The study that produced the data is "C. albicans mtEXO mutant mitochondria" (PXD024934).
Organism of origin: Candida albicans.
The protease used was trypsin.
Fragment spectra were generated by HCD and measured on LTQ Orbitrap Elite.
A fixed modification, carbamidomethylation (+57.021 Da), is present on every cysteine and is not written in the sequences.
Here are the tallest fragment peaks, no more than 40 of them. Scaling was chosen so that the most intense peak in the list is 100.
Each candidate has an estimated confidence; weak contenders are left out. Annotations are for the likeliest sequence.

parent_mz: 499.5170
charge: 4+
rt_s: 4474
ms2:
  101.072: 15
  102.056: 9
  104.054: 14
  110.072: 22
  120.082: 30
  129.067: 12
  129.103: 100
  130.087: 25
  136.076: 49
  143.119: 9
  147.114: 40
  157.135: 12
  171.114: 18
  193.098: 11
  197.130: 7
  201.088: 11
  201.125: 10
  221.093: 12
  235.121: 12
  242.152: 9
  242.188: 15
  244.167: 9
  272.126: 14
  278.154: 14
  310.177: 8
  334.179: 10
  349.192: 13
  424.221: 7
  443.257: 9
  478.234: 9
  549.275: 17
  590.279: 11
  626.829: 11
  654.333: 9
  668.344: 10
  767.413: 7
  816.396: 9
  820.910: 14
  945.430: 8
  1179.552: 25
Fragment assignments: y1-18 129.103, imm(Y) 136.076, y1 147.114, imm(F) 120.082, y1-17 130.087, y10 1179.552, imm(H) 110.072, b2 171.114, int. GA-28 101.072, int. LK 242.188, y14(2+) 820.910, int. PH 235.121, int. GY 221.093, int. GA 129.067, int. GY-28 193.098, y10(2+) 590.279, int. LGY 334.179, y7 816.396, imm(E) 102.056, a2 143.119, b3 242.152, y11(2+) 654.333, y8 945.430, y2 310.177, y3 424.221
Plausible peptides:
1) LGALGYLKPHEGSTFNYK (prob. 99%)
Elemental formula: C93H139N23O26; Theoretical neutral mass: 1994.0262 Da; Precursor error: +6.4 ppm; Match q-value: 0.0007; Taxon: Candida albicans; Residues whose order the peaks leave open: L1-G2, G5-L7, P9-H10, G12-F15